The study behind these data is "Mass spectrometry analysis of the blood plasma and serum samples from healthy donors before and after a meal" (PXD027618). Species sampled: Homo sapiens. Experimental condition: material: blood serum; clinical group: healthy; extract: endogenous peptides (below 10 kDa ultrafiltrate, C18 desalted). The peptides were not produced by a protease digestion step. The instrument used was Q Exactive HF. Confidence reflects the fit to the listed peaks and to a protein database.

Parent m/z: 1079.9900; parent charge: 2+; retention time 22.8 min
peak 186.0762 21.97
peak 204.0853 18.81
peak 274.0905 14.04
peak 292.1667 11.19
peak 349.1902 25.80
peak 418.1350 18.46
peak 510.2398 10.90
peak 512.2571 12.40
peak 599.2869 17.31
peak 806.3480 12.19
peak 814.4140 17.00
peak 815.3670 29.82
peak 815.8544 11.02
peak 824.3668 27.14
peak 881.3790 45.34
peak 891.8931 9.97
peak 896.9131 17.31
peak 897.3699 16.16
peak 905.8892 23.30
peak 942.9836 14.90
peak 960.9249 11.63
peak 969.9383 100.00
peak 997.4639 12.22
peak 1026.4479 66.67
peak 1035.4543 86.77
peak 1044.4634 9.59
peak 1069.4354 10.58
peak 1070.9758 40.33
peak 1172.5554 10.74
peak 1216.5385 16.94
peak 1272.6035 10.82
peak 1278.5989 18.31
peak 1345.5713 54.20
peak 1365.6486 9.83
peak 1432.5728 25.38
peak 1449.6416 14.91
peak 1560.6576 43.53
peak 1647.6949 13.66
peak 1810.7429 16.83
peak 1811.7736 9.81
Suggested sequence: STSYNRGDSTFESKSYKMA (0.99)
Formula: C91H139N25O34S; Calculated monoisotopic mass: 2157.9637 Da; Share of listed intensity explained: 72%; Cleavages seen: 10 of 18; From protein: Fibrinogen alpha chain (FGA, P02671); Position in protein: 586-604
Explained peaks: 292.1667 -> internal-YK | 349.1902 -> y3 | 510.2398 -> internal-SYKM | 512.2571 -> y4 | 599.2869 -> y5 | 814.4140 -> y7 | 815.3670 -> b15-H2O++ | 815.8544 -> b15-NH3++ | 824.3668 -> b15++ | 881.3790 -> b8 | 897.3699 -> b16-NH3++ | 905.8892 -> b16++ | 960.9249 -> b17-H2O++ | 969.9383 -> b17++ | 1026.4479 -> b18-H2O++ | 1035.4543 -> b18++ | 1069.4354 -> b10 | 1070.9758 -> precursor-H2O++ | 1216.5385 -> b11 | 1278.5989 -> y11 | 1345.5713 -> b12 | 1432.5728 -> b13 | 1647.6949 -> b15